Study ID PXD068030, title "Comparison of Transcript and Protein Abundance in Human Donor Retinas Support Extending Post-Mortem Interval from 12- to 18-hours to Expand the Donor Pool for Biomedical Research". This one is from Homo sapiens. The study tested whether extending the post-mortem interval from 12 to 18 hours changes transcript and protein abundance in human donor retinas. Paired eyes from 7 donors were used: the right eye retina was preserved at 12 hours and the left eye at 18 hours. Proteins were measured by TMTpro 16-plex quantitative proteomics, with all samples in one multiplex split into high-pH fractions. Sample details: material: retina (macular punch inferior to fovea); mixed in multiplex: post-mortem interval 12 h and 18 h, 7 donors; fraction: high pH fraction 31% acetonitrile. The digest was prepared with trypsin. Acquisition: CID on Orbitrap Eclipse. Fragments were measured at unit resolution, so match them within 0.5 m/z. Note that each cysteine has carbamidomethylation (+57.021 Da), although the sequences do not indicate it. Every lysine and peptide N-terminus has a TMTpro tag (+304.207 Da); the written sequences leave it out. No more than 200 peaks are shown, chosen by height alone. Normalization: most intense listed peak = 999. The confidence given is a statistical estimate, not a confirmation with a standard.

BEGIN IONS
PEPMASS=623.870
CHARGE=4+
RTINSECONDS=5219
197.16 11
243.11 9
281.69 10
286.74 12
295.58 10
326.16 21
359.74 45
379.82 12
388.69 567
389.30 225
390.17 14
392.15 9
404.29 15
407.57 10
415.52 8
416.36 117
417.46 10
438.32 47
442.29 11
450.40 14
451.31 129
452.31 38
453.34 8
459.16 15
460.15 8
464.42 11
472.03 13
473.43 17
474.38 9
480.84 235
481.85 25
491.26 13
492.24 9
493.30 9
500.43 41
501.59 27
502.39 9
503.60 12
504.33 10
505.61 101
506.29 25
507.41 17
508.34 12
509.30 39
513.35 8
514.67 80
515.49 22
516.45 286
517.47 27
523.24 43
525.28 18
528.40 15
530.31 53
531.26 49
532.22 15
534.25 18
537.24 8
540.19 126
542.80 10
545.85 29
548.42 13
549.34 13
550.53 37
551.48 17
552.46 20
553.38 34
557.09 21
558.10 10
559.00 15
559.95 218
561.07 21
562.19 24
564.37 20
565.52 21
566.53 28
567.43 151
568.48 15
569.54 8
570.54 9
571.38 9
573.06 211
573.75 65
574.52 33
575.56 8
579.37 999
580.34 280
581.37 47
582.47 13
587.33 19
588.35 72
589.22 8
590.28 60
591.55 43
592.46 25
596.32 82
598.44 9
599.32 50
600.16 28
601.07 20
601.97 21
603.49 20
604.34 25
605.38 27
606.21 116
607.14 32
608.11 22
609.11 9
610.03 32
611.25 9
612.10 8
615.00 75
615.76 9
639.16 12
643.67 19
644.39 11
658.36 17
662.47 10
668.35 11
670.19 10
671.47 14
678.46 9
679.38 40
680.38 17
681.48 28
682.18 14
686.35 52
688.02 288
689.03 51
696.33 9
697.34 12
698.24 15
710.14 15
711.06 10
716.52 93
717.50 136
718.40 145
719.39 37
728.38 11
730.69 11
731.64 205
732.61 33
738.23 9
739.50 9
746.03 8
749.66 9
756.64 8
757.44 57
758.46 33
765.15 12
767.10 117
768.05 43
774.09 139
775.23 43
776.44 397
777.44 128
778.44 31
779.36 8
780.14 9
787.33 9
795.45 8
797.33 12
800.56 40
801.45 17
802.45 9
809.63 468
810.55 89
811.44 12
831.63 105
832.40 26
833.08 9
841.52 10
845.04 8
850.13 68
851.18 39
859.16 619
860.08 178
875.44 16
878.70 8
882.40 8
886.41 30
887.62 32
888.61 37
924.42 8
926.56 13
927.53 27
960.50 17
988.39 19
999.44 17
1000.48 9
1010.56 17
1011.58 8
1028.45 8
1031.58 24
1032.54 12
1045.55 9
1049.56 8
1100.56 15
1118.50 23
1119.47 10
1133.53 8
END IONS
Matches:
1. VSVQLEASPAFLAVPVEK (99%)
Cleavages seen: 13 of 17; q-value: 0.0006; From protein: Alpha-2-macroglobulin (A2M, P01023); Residues: 824-841; Taxon: Homo sapiens; Precursor neutral mass: 2491.451 Da
Fragment annotation: 451.31 (y1), 580.34 (y2), 679.38 (y3), 776.44 (y4), 388.69 (y4++), 688.02 (y10++), 731.64 (y11++), 767.10 (y12++), 590.28 (b3), 718.40 (b4), 416.36 (b5++), 480.84 (b6++), 1031.58 (b7), 516.45 (b7++), 559.95 (b8++), 717.50 (b11++), 774.09 (b12++), 809.63 (b13++), 859.16 (b14++), 831.63 (y13++ or b5), 452.31 (y1 13C), 581.37 (y2 13C), 680.38 (y3 13C), 719.39 (b4 13C), 777.44 (y4 13C), 1032.54 (b7 13C)